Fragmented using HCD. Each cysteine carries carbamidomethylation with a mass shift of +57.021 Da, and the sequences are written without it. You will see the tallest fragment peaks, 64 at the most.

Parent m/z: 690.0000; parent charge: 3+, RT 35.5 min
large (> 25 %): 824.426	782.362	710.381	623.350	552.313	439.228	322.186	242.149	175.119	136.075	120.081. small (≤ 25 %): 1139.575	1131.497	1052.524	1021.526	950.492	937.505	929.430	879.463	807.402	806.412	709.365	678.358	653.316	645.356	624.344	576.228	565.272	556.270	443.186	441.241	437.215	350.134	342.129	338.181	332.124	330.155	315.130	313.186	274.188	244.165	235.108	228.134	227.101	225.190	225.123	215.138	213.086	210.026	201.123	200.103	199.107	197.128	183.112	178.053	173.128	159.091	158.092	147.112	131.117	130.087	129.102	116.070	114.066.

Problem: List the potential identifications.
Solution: IQAQDPEFSDLNSAITYR
Confidence: 90%

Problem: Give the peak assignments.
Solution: 175.119: y1, 338.181: y2, 439.228: y3, 552.313: y4, 623.350: y5, 710.381: y6, 824.426: y7, 937.505: y8, 1052.524: y9, 1139.575: y10, 242.149: b2, 313.186: b3, 441.241: b4, 556.270: b5, 653.316: b6, 782.362: b7, 929.430: b8, 1131.497: b10, 158.092: y1-NH3, 806.412: y7-H2O, 807.402: y7-NH3, 225.123: b2-NH3, 197.128: int(IT-H2O), 199.107: int(PE-CO), 200.103: int(QA), 213.086: int(DP), 215.138: int(IT), 227.101: int(PE), 228.134: int(LN), 235.108: int(FS), 315.130: int(AQD), 332.124: int(FSD-H2O), 342.129: int(DPE), 350.134: int(FSD), 443.186: int(QAQD), 576.228: int(PEFSD), 120.081: imm(F), 136.075: imm(Y)